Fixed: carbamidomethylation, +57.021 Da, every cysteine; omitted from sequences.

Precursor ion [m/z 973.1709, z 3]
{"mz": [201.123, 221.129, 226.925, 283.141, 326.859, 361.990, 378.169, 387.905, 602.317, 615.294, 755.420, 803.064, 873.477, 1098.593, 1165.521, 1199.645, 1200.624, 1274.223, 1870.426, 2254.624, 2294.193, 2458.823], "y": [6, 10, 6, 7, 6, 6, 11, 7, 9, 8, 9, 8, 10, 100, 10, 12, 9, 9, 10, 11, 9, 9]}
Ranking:
  IFESQM[+15.9949]LNGEIEVVLTPQGTLAENLR - 0.60
Peak identities: 602.317 [y5], 873.477 [y8 +GTL], 1098.593 [y10 +PQ], 1199.645 [y11 +T], 1165.521 [b10], 283.141 [internal PQG]

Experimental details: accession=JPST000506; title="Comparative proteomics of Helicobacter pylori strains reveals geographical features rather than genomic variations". The protein sample was treated with trypsin for digestion.